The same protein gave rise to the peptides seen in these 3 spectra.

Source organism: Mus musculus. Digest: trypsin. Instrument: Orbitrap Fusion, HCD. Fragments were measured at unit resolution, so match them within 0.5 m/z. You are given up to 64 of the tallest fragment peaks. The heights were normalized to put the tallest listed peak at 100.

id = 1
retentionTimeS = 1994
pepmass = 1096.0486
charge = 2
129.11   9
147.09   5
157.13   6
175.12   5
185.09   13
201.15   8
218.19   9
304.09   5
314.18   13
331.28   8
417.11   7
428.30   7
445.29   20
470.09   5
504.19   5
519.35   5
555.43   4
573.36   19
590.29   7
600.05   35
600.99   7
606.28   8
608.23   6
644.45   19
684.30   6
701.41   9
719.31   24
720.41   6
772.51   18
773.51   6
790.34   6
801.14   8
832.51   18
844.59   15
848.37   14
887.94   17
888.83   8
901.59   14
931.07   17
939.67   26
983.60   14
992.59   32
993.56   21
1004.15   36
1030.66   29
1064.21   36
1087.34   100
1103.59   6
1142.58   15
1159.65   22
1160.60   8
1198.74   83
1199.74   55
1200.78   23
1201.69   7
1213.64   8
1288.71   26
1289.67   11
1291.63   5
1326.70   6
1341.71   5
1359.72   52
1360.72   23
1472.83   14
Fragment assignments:
ion	m/z
y1-H2O	129.11
y1	147.09
a2	157.13
b2	185.09
y2-NH3	201.15
y2	218.19
b3	314.18
y3	331.28
b4	417.11
y4-NH3	428.30
y4	445.29
b5	504.19
y5-H2O	555.43
y5	573.36
y6	644.45
b7-H2O	701.41
b7	719.31
b7 iso1	720.41
y7	772.51
y7 iso1	773.51
y14^2	801.14
b8	832.51
y15^2	844.59
y16^2	887.94
y8	901.59
y17^2	939.67
y18^2	1004.15
y9	1030.66
precursor-H2O^2	1087.34
y10-NH3	1142.58
y10	1159.65
y10 iso1	1160.60
y11	1288.71
y11 iso1	1289.67
y12-H2O	1341.71
y12	1359.72
y12 iso1	1360.72
y13	1472.83
Top hit: IAECSSQLAEEEEKAKNLAK
Chance of being right: 99%
Could also be: nothing close

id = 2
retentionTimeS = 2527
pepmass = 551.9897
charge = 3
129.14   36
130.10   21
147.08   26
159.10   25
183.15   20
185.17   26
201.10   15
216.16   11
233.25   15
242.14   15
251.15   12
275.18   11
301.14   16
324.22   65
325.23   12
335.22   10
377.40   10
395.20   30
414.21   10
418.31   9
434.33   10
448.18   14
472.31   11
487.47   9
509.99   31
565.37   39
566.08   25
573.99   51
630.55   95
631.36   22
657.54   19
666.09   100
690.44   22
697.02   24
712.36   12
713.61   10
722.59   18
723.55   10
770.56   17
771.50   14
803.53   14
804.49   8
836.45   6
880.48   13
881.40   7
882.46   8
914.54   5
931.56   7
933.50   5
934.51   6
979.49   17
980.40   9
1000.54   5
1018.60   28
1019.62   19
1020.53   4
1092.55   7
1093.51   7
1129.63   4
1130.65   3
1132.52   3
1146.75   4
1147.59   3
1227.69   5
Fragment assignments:
ion	m/z
y1-H2O	129.14
y1	147.08
a2	183.15
y2	275.18
b3	324.22
b4	395.20
y9^2	509.99
y10^2	573.99
y11^2	630.55
y12^2	666.09
y6	690.44
y13^2	722.59
y7	803.53
y7 iso1	804.49
y8-NH3	914.54
y8	931.56
y9-H2O	1000.54
y9	1018.60
y9 iso1	1019.62
y10-NH3	1129.63
y10-NH3 iso1	1130.65
b11-H2O	1132.52
y10	1146.75
y10 iso1	1147.59
Top hit: [Gln->pyro-Glu]-QVLALQSQLADTKKK
Chance of being right: 99%
Could also be: nothing close

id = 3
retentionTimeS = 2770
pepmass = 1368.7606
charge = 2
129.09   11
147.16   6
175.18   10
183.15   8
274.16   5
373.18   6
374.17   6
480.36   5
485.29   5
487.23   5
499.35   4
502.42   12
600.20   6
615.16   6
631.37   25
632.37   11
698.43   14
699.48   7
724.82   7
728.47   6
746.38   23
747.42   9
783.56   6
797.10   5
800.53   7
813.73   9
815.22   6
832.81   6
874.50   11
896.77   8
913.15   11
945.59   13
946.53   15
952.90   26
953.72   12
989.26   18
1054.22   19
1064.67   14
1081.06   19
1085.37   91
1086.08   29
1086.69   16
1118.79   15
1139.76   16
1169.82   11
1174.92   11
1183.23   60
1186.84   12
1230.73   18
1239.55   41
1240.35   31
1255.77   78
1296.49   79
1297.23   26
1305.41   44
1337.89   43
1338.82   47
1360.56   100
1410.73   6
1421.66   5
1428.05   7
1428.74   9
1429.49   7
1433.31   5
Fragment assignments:
ion	m/z
y1-H2O	129.09
y1	147.16
y3	373.18
y4-NH3	485.29
y4	502.42
y5	631.37
y5 iso1	632.37
y6-H2O	728.47
y6	746.38
y6 iso1	747.42
y7	874.50
b15^2	896.77
y8	945.59
y10	1186.84
b21^2	1239.55
precursor-NH3^2	1360.56
b12	1421.66
Top hit: VKPLLQVTRQEEELQAKDEELLK
Chance of being right: 99%
Could also be: nothing close

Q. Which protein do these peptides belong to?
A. Myosin-10 (Myh10, Q61879).